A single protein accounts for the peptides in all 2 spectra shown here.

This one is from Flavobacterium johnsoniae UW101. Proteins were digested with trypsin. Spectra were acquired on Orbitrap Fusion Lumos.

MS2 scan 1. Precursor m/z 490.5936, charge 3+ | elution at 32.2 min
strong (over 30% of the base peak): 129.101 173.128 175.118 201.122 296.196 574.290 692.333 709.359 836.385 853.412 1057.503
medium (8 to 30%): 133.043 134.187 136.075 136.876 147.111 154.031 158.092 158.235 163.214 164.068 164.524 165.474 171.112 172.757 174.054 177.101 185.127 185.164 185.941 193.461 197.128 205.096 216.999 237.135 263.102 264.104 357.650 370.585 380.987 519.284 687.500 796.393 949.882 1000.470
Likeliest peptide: ISLVGFGSW(kyn)SVSAR [0.90]
What each peak is: y1-NH3 = 158.092, a2 = 173.128, y1 = 175.118, internal-GF-CO = 177.101, b2 = 201.122, internal-GF = 205.096, b3-H2O = 296.196, y5 = 519.284, y6-NH3 = 692.333, y6 = 709.359, y7 = 796.393, y8-NH3 = 836.385, y8 = 853.412, y9 = 1000.470, y10 = 1057.503

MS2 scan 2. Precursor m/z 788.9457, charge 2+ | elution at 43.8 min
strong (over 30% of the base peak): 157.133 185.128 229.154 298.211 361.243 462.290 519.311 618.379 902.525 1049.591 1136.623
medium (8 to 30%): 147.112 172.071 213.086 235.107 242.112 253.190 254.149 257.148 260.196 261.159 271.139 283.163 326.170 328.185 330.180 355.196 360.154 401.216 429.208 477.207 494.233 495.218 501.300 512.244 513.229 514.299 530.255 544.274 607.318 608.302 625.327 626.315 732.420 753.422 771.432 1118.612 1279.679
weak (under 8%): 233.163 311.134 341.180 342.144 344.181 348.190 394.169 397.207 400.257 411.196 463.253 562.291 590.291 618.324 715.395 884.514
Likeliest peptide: LALE(me)SFLGNVGTTLK [0.90]
What each peak is: y1 = 147.112, a2 = 157.133, internal-GN = 172.071, b2 = 185.128, internal-LE(me)-CO = 229.154, internal-FL-CO = 233.163, internal-SF = 235.107, internal-LE(me) = 257.148, y2 = 260.196, internal-FL = 261.159, internal-GNV = 271.139, b3 = 298.211, internal-LE(me)S-H2O = 326.170, internal-ALE(me) = 328.185, internal-SFL-H2O = 330.180, internal-LE(me)S = 344.181, internal-SFL = 348.190, y3 = 361.243, y4 = 462.290, y5-H2O = 501.300, y5 = 519.311, y6 = 618.379, y7-NH3 = 715.395, y7 = 732.420, y8-H2O = 771.432, y9-H2O = 884.514, y9 = 902.525, y10 = 1049.591, y11-H2O = 1118.612, y11 = 1136.623, y12 = 1279.679

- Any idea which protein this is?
  Histone family protein DNA-binding protein (Fjoh_0139, A5FNN8).

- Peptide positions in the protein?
  LALESFLGNVGTTLK (23-37), ISLVGFGSWSVSAR (42-55).

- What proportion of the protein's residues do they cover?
  29 out of 90 residues (32%).